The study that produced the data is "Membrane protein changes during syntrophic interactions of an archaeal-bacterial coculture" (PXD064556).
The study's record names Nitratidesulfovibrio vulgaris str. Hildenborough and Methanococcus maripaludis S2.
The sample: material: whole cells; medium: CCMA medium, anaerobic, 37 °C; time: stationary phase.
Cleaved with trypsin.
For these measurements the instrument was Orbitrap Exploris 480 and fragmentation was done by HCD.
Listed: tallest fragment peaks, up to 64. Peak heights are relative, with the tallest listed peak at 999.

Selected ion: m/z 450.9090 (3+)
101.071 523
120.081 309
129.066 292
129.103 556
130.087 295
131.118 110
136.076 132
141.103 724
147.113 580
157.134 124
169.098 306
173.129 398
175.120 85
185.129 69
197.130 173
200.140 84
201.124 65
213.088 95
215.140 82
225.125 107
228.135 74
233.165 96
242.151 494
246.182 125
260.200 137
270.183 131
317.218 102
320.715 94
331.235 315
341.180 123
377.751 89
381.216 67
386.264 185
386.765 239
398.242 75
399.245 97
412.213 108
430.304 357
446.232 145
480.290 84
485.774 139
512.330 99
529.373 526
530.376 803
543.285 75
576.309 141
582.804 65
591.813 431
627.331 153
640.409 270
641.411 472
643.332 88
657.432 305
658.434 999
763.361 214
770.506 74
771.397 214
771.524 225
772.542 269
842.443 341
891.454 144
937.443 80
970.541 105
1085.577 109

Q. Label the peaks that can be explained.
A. 147.113 = y1 | 246.182 = y2 | 197.130 = y3 2+ | 480.290 = y4 | 771.397 = y7 | 842.443 = y8 | 970.541 = y9 | 485.774 = y9 2+ | 1085.577 = y10 | 543.285 = y10 2+ | 591.813 = y11 2+ | 627.331 = y12 2+ | 169.098 = b2 | 129.103 = y1-H2O | 130.087 = y1-NH3 | 582.804 = y11-H2O 2+ | 141.103 = a2 | 120.081 = imm(F) | 136.076 = imm(Y)

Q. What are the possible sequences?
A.
1. PAPDKAGAYSFVK - secure, 99%

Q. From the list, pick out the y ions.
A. y1, y2, y3, y4, y7, y8, y9, y10, y11 and y12.